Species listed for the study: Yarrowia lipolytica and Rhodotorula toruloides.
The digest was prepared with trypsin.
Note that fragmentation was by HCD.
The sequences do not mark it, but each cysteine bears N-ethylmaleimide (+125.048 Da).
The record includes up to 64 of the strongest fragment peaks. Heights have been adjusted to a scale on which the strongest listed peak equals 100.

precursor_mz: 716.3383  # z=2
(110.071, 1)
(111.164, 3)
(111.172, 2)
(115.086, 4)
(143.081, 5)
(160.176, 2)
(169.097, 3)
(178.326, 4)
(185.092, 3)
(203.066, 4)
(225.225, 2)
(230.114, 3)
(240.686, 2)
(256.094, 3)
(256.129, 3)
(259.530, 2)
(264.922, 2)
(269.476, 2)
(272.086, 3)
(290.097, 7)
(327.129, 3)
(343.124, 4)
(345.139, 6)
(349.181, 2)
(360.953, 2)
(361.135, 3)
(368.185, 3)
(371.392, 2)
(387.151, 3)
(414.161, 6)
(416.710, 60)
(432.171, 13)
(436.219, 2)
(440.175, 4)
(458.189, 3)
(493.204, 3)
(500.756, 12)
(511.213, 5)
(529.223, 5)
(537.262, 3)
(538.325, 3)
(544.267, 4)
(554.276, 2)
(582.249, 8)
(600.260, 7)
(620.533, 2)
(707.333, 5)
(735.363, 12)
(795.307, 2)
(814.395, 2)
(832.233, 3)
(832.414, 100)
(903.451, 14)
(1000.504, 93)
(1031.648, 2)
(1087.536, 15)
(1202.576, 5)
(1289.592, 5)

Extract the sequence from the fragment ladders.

Precursor record: m/z 716.3383 | charge 2+ | neutral mass 1430.662 Da.

y-ion ladder, read starting at the C-terminus, from H2O plus a proton (19.018):
y 349.181: +330.163 = a gap, left open
y 436.219: +87.038 = S
y 537.262: +101.043 = T
y 735.363: +198.101 = a gap that fits P + T (order open)
y 832.414: +97.051 = P
y 903.451: +71.037 = A
y 1000.504: +97.053 = P
y 1087.536: +87.032 = S
y 1289.592: +202.056 = a gap that fits D + S (order open)
Subtract the last y ion from the whole peptide (MH+): 142.08 = perhaps A + A

b series from the N-terminal end, starting value H+ (1.007):
b2 143.081: +142.074 = perhaps A + A
b3 230.114: +87.033 = S
b4 345.139: +115.025 = D
b5 432.171: +87.032 = S
b6 529.223: +97.052 = P
b7 600.260: +71.037 = A

So far the sequence reads <gap 142.074>SDSPAP<gap 198.101>TS<gap 330.163>, with masses in place of the unread parts.

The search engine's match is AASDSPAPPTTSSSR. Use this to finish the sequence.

Gap 142.074 -> AA (142.074)
Gap 198.101 -> PT (198.100)
Gap 330.163 -> SSR (330.165)
Its calculated mass is 1430.664 Da, and the precursor gives 1430.662.

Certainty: 0.99
Assigned peaks:
115.086 → a(2)
143.081 → b(2)
169.097 → internal PA
185.092 → internal SP
203.066 → internal SD
230.114 → b(3)
256.129 → internal SPA
272.086 → internal SDS-H2O
290.097 → internal SDS
327.129 → b(4)-H2O
345.139 → b(4)
349.181 → y(3)
361.135 → internal ASDS
368.185 → y(7)++
387.151 → internal SDSP
414.161 → b(5)-H2O
416.710 → y(8)++
432.171 → b(5)
436.219 → y(4)
500.756 → y(10)++
511.213 → b(6)-H2O
529.223 → b(6)
537.262 → y(5)
544.267 → y(11)++
582.249 → b(7)-H2O
600.260 → b(7)
707.333 → precursor-H2O++
735.363 → y(7)
814.395 → y(8)-H2O
832.414 → y(8)
903.451 → y(9)
1000.504 → y(10)
1087.536 → y(11)
1289.592 → y(13)